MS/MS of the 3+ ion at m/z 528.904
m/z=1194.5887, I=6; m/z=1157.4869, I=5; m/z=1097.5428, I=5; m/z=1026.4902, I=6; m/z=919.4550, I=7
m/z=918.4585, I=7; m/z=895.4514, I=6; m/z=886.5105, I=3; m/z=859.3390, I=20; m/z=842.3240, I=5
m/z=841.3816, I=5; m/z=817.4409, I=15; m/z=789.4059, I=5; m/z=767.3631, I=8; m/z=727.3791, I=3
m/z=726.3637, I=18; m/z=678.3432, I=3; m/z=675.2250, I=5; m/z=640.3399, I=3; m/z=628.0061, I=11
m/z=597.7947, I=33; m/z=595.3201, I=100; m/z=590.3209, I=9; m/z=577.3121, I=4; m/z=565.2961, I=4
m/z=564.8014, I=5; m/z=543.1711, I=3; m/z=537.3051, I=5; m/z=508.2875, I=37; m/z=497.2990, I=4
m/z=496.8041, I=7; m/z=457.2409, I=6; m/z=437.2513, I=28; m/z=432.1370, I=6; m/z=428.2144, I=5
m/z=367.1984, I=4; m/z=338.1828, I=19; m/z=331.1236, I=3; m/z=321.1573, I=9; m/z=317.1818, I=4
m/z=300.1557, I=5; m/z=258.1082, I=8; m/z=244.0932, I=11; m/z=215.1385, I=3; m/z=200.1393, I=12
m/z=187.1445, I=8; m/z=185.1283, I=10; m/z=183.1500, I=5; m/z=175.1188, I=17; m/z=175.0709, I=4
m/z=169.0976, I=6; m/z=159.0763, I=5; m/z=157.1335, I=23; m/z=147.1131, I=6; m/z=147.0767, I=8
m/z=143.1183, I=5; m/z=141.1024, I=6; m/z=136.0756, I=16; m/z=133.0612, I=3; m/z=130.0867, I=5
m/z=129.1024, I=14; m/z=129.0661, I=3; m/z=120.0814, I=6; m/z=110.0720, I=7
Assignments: 136.08 -> Y immonium; 157.13 -> a2; 159.08 -> internal SA; 175.12 -> y1; 185.13 -> b2; 244.09 -> internal DQ; 300.16 -> b3; 321.16 -> y2-NH3; 331.12 -> internal DQS; 338.18 -> y2; 428.21 -> b4; 432.14 -> internal SDND; 437.25 -> y3; 508.29 -> y4; 577.31 -> y5-H2O; 595.32 -> y5; 726.36 -> y6; 841.38 -> y7; 842.32 -> b8-NH3; 859.34 -> b8; 1157.49 -> y10
Top candidate: ALDQSDNDMSAVYR (firm)
Molecular formula: C64H101N19O26S
Intensity explained: 55%
Bonds covered: 10 of 13
Source protein: Cytokine-like nuclear factor N-PAC (GLYR1, Q49A26)
Organism: Homo sapiens

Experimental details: The biological material was derived from Homo sapiens. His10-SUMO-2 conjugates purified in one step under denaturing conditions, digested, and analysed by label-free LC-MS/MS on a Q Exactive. Recorded for this sample: strain: U2OS; treatment: hydroxyurea; time: 2 h; extract: His10-SUMO-2 conjugate purification (denaturing). The digest was prepared with trypsin. Ions fragmented via HCD.